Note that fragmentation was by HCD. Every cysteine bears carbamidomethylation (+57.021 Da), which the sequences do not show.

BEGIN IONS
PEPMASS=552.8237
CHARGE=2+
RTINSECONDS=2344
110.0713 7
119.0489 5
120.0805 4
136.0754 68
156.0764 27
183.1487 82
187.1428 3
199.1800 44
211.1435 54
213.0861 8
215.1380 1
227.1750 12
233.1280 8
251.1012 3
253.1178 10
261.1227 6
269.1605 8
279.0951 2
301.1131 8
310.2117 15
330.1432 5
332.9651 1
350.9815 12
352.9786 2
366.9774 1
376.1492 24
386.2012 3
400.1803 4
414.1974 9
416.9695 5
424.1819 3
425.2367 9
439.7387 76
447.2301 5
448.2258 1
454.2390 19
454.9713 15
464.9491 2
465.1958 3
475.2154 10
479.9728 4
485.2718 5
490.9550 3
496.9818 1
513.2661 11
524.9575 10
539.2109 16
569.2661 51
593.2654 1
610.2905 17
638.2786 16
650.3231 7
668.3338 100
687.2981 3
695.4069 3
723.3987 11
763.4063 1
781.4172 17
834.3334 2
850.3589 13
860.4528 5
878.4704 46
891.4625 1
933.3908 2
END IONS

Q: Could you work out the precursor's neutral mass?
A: Result 1103.633 Da; calc: (m/z − 1.00728) × 2.

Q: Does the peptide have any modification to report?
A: Yes. Modification list: deamidation on N6.

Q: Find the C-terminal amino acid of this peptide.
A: H, histidine.

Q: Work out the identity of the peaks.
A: 156.0764 (y1 +H) | 269.1605 (y2 +I) | 454.2390 (y4 +GQ) | 569.2661 (y5 +N(deam)) | 668.3338 (y6 +V) | 781.4172 (y7 +I) | 878.4704 (y8 +P) | 439.7387 (y8++) | 227.1750 (b2 +II) | 199.1800 (a2) | 183.1487 (internal IP-CO) | 211.1435 (internal IP) | 301.1131 (internal N(deam)GQ) | 310.2117 (internal PIV) | 400.1803 (internal VN(deam)GQ) | 414.1974 (internal N(deam)GQI) | 425.2367 (internal PIVN(deam)) | 110.0713 (immonium H)

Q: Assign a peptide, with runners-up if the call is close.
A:
* IIPIVN(deam)GQIH (prob. 0.99)

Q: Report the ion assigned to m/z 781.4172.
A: You are looking at y7 at m/z 781.4172, which corresponds to the last 7 residues (IVNGQIH), charge 1+.

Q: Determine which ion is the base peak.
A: That's y6 at m/z 668.3338, in other words the last 6 residues (VNGQIH), charge 1+.

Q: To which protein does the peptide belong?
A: Peroxisomal biogenesis factor 3 (PEX3, P56589), residues 325 to 334.